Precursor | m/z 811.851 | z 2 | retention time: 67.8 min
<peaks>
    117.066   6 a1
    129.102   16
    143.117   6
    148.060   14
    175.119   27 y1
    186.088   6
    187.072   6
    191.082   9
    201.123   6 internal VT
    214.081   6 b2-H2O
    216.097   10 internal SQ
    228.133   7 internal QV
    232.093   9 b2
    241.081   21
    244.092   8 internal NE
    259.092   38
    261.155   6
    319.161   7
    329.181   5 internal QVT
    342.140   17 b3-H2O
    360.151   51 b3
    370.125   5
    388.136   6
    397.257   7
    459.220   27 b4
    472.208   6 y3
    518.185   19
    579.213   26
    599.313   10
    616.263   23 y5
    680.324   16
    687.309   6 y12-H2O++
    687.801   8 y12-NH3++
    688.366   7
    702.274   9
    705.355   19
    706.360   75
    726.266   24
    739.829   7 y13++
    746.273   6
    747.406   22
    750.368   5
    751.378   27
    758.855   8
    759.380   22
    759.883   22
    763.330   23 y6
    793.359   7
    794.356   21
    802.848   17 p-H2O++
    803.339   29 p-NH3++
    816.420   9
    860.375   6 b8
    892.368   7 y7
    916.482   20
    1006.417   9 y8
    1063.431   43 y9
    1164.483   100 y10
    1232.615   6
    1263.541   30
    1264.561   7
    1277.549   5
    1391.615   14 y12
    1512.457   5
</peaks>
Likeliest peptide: [+57.0215]-SSQVTGNEFGSC[+57.0215]HR (strong, 85%); else something unlisted (very weak, 15%)
Molecular formula: C64H99N23O25S | Theoretical neutral mass: 1621.6903 Da | Backbone bonds with an ion: 11 of 13 | Measured neutral mass: 1621.687 Da | Order taken from the database: G10-S11, C12-H13

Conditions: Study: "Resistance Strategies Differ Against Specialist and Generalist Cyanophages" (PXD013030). The sample: organism: Synechococcus; treatment: cyanophage infection. Digestion enzyme: trypsin. Which instrument and fragmentation? Q Exactive and HCD.